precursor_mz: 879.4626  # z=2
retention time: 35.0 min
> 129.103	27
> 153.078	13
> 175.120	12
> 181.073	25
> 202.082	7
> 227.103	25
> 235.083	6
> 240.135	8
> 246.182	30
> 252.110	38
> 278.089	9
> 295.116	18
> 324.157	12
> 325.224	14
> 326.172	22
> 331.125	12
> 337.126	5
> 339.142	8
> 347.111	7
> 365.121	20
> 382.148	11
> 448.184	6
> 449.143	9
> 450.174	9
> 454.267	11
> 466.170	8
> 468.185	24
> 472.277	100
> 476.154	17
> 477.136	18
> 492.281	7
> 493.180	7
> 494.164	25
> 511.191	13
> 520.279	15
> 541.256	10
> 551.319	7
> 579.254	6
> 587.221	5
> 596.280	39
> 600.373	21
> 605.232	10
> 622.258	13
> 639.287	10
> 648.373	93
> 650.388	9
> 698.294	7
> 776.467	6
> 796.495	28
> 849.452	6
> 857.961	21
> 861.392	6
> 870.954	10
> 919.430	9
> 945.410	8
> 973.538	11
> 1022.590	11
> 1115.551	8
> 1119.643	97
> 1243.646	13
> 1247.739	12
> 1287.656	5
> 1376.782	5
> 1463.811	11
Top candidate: [Carbamyl]-HNSEKPPEPVKPEVK
Confidence: 0.99
Modifications: carbamylation on the N-terminus | Molecular formula: C77H124N22O25 | Cleavages seen: 10 of 14 | Protein: Cysteine and histidine-rich domain-containing protein 1 (CHORDC1, Q9UHD1) | Protein positions: 64-78 | Taxon: Homo sapiens | Neutral mass: 1756.911 Da
Identified fragments:
* 129.103 = y1-H2O
* 153.078 = a1
* 181.073 = b1
* 202.082 = NS internal
* 227.103 = PE internal
* 246.182 = y2
* 278.089 = b2-NH3
* 295.116 = b2
* 324.157 = PPE internal
* 325.224 = PVK internal
* 326.172 = EPV internal
* 331.125 = NSE internal
* 365.121 = b3-NH3
* 382.148 = b3
* 454.267 = y4-H2O
* 472.277 = y4
* 493.180 = b4-H2O
* 494.164 = b4-NH3
* 511.191 = b4
* 520.279 = PPEPV internal
* 551.319 = y10-H2O^2+
* 600.373 = y5
* 622.258 = b5-NH3
* 639.287 = b5
* 648.373 = PPEPVK internal
* 650.388 = PVKPEV internal
* 796.495 = y7
* 870.954 = prec-NH3^2+
* 945.410 = b8-NH3
* 1022.590 = y9
* 1119.643 = y10
* 1247.739 = y11
* 1376.782 = y12
* 1463.811 = y13

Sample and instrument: Taxon: Homo sapiens. Recorded for this sample: clinical group: histologically normal; time: fetal; material: brain; extract: basic reversed-phase peptide fractionation; method: basic reversed-phase fractionation, LTQ Orbitrap Elite; fraction: 07. Enzyme: trypsin. Ions fragmented via HCD.